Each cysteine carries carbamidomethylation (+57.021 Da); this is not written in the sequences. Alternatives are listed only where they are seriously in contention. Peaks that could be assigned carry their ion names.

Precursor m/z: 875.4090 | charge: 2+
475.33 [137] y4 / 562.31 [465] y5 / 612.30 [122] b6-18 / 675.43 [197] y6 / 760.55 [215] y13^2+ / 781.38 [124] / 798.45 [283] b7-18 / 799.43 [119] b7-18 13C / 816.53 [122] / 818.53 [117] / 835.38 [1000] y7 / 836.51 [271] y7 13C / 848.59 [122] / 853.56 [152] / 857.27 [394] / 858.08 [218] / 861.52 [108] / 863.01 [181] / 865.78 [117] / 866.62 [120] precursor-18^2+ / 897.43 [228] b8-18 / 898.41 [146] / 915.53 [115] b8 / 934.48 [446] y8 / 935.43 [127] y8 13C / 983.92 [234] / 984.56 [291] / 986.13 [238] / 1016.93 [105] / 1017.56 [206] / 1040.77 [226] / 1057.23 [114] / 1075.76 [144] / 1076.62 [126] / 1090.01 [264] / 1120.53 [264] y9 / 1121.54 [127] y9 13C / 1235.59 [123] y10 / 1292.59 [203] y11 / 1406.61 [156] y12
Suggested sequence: ETLNGDWVCISDVNK
Conf.: firm
Other candidates: none
Mods: only the fixed ones | Calculated monoisotopic mass: 1748.8039 Da | Intensity explained: 56% | Backbone bonds with an ion: 10 of 14 | Order not shown by the fragments: E1-T2, D12-K15

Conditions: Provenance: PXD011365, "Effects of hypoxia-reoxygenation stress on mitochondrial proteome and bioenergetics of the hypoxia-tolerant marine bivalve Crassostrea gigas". The specimen is from Magallana gigas. Experimental condition: material: gill mitochondria; extract: phosphoprotein-enriched mitochondrial proteins. The peptides come from proteins digested with trypsin. Fragments were measured at unit resolution, so match them within 0.5 m/z.